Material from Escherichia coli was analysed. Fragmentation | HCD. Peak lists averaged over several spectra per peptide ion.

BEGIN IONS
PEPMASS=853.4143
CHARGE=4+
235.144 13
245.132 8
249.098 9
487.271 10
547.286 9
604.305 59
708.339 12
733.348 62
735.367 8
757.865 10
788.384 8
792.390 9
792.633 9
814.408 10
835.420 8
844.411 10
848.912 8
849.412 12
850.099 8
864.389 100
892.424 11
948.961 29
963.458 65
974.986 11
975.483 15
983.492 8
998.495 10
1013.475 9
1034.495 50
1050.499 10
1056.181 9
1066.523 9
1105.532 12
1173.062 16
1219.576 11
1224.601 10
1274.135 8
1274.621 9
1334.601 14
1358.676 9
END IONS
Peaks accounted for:
| m/z | ion |
|---|---|
| 547.286 | y5 |
| 604.305 | y6 +G |
| 733.348 | y7 +E |
| 864.389 | y8 +M |
| 963.458 | y9 +V |
| 1034.495 | y10 +A |
| 1105.532 | y11 +A |
| 1219.576 | y12 +N |
| 1334.601 | y13 +D |
| 848.912 | y16 2+ +AYK |
| 892.424 | y17 2+ +S |
| 948.961 | y18 2+ +L |
| 998.495 | y19 2+ +V |
| 1173.062 | y22 2+ +PDH |
| 1013.475 | y28 3+ |
| 1056.181 | y29 3+ +K |
| 792.390 | y29 4+ |
| 245.132 | b2 +MI |
| 487.271 | b4 +KN |
| 1066.523 | b9 |
| 708.339 | b12 2+ +PDH |
| 757.865 | b13 2+ +V |
| 814.408 | b14 2+ +L |
| 974.986 | b17 2+ +SAY |
| 1224.601 | b22 2+ |
| 1274.135 | b23 2+ +V |
| 849.412 | b15-NH3 2+ |
| 792.633 | y29 4+ isotope |
| 975.483 | b17 2+ isotope |
| 1274.621 | b23 2+ isotope |
Peptide matches:
#1 MIKNTFETTPDHVLSAYKDNAAVMEGSEVGR (0.99)
PTMs: none; Elemental formula: C146H232N40O50S2; Theoretical neutral mass: 3409.6282 Da; Share of listed intensity explained: 87%; Organism: Escherichia coli